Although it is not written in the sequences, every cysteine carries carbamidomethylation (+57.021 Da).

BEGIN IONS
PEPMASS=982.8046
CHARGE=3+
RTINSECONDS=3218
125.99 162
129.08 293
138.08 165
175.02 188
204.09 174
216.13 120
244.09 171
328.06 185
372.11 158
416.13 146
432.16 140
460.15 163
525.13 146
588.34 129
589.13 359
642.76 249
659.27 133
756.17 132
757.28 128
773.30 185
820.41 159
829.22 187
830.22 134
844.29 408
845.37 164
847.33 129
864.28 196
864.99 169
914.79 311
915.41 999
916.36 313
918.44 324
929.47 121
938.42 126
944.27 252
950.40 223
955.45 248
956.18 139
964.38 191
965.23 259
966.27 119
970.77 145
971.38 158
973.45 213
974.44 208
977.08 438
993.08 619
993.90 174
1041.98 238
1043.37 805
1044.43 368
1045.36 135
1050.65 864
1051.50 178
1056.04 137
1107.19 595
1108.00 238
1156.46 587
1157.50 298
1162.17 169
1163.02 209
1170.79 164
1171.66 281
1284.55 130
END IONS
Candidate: QSM(+15.99)NEQIDGVTAENEKLQAANNELQR (0.99)
Chemical formula: C118H196N38O48S
Calculated mass: 2945.3785 Da
Mass error: +4.6 ppm
Bonds covered: 16 of 25
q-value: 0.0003
Observed mass: 2945.392 Da
Order not fixed by the main ion series: Q1-S2, M3-Q6, A12-E15, N22-E23, L24-Q25
Peak labels:
ion	m/z
y1	175.02
b2	216.13
y3	416.13
b5-NH3	589.13
y11 2+	642.76
y5	659.27
y6	773.30
b7-H2O or y14 2+	829.22
y7	844.29
y7 iso1	845.37
b7	847.33
y15 2+	864.28
y16 2+	914.79
y8	915.41
y8 iso1	916.36
b8-H2O	944.27
y17 2+	964.38
precursor-H2O 3+	977.08
y18 2+	993.08
y9	1043.37
y9 iso1	1044.43
y19 2+	1050.65
y20 2+	1107.19
y10	1156.46
y10 iso1	1157.50
y11	1284.55

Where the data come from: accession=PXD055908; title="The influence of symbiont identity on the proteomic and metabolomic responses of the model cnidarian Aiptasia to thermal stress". The sample under study is from Exaiptasia diaphana. Sample conditions: material: host tissue fraction (symbionts removed). Protease for the digest: trypsin. Instrument: Orbitrap Fusion Lumos; fragmentation: HCD. Low-resolution MS/MS; allow 0.5 m/z on fragment masses.